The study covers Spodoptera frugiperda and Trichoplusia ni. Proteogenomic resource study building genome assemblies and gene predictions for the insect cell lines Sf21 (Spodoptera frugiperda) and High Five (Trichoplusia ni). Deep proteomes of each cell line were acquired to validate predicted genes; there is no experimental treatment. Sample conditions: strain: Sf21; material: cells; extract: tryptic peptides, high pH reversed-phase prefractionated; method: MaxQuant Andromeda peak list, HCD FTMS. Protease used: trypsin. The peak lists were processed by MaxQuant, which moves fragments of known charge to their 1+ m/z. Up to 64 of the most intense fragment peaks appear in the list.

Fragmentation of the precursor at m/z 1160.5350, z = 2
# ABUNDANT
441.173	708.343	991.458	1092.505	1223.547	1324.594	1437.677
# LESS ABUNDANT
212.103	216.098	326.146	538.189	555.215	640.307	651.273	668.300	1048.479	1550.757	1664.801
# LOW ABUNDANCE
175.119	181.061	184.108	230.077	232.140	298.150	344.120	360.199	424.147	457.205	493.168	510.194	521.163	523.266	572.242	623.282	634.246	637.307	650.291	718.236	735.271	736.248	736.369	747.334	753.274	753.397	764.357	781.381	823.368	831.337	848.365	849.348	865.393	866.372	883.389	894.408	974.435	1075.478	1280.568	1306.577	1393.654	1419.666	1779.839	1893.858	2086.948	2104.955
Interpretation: SQPNNDNILTMTPADANYQGR
Certainty: secure, 99%
Competing matches: n/a
Mods: none | Molecular formula: C95H150N30O36S | Monoisotopic mass: 2319.0550 Da | Backbone bonds with an ion: 17 of 20
Annotation: 991.458 is y9; 1437.677 is y13; 1324.594 is y12; 708.343 is y6; 1092.505 is y10; 1223.547 is y11; 441.173 is internal PNND; 668.300 is internal PNNDNI; 555.215 is internal PNNDN; 212.103 is internal PN; 326.146 is internal PNN; 1550.757 is y14; 1664.801 is y15; 216.098 is b2; 823.368 is y7; 232.140 is y2; 1419.666 is y13-H2O; 523.266 is y4; 360.199 is y3; 637.307 is y5; 974.435 is y9-NH3; 1306.577 is y12-H2O; 2104.955 is y19; 175.119 is y1; 753.274 is b7-NH3; 2086.948 is y19-H2O; 457.205 is internal NDNI; 1779.839 is y16; 344.120 is internal NND; 894.408 is y8; 1075.478 is y10-NH3; 883.389 is b8; 230.077 is internal ND; 184.108 is internal PN-CO